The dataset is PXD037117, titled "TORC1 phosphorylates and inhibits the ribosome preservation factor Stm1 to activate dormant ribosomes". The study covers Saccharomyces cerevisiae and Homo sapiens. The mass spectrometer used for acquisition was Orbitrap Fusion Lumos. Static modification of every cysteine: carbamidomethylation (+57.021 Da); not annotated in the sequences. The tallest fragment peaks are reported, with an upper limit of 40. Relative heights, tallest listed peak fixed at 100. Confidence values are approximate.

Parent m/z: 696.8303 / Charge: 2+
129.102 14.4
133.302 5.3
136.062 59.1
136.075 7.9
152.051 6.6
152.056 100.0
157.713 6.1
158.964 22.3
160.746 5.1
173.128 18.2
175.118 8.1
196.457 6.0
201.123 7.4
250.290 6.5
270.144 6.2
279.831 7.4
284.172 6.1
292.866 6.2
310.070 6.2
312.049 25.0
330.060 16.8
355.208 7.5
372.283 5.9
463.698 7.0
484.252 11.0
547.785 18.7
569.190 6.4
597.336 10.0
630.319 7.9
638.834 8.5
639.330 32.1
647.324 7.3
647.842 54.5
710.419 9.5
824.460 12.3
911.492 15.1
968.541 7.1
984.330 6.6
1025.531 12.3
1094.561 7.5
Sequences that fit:
  SIS[+79.9663]NSNLLEAHK [98%]
PTMs: phosphorylation on S3; Chemical formula: C55H94N17O23P; Mass error: +1.0 ppm; Matched intensity: 37%; Bonds covered: 9 of 11; Measured neutral mass: 1391.646 Da; Order not fixed by the main ion series: S1-I2, H11-K12
Peak annotations:
129.102 14.4 [y1-H2O]
133.302 5.3 [none]
136.062 59.1 [none]
136.075 7.9 [none]
152.051 6.6 [none]
152.056 100.0 [none]
157.713 6.1 [none]
158.964 22.3 [none]
160.746 5.1 [none]
173.128 18.2 [a2]
175.118 8.1 [none]
196.457 6.0 [none]
201.123 7.4 [b2]
250.290 6.5 [none]
270.144 6.2 [b3-H3PO4]
279.831 7.4 [none]
284.172 6.1 [y2]
292.866 6.2 [none]
310.070 6.2 [none]
312.049 25.0 [none]
330.060 16.8 [none]
355.208 7.5 [y3]
372.283 5.9 [none]
463.698 7.0 [none]
484.252 11.0 [y4]
547.785 18.7 [y10-H3PO4++]
569.190 6.4 [b5]
597.336 10.0 [y5]
630.319 7.9 [none]
638.834 8.5 [none]
639.330 32.1 [none]
647.324 7.3 [none]
647.842 54.5 [precursor-H3PO4++]
710.419 9.5 [y6]
824.460 12.3 [y7]
911.492 15.1 [y8]
968.541 7.1 [none]
984.330 6.6 [none]
1025.531 12.3 [y9]
1094.561 7.5 [y10-H3PO4]